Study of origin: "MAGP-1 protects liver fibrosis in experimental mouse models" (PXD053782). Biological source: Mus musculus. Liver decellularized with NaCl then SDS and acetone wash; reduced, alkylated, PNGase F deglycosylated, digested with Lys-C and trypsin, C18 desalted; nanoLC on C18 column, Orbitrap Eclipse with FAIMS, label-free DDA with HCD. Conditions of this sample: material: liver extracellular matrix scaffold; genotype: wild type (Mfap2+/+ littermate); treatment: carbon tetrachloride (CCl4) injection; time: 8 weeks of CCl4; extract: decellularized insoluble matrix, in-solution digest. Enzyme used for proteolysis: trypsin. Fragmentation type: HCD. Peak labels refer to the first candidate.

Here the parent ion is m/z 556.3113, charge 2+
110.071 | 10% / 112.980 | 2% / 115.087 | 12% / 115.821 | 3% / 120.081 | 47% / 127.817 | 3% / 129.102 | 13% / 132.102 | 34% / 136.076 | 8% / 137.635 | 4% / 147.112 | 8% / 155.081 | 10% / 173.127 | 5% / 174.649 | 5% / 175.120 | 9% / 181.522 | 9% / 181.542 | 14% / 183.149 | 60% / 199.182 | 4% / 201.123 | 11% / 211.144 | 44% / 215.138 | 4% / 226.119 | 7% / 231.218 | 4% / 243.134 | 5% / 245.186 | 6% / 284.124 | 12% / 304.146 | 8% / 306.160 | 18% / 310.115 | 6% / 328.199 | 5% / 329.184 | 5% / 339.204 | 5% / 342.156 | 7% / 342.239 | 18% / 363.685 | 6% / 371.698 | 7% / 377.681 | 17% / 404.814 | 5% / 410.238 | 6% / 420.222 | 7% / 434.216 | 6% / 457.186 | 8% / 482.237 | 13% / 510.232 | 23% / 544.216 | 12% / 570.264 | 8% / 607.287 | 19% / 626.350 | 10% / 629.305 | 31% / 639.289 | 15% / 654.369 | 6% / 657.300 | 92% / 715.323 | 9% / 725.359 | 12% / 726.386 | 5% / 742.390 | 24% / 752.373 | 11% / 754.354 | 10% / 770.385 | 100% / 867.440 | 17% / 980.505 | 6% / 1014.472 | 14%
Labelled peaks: b7 at 770.385, b6 at 657.300, int IP-CO at 183.149, F immonium at 120.081, int IP at 211.144, y1 at 132.102, a6 at 629.305, a7 at 742.390, b5 at 510.232, y3 at 342.239, b8 at 867.440, b6-H2O at 639.289, a5 at 482.237, b7-H2O at 752.373, b2 at 201.123, H immonium at 110.071, int DGHF at 457.186, int GHF at 342.156, y2 at 245.186, int DGH at 310.115, b8(2+) at 434.216, a2 at 173.127
Best candidate: LSDGHFIPIL (99%)
Chemical formula: C53H82N12O14
Calculated mass: 1110.6073 Da
Error: +0.6 ppm
Matched intensity: 64%
Bonds covered: 6 of 9
From protein: Estradiol 17 beta-dehydrogenase 5 (Akr1c6, P70694)
Location: 10-19
Protein's organism: Mus musculus
Observed mass: 1110.608 Da
Cleavage: one end was not made by the enzyme
Stretches of unproven order: L1-S2, D3-H5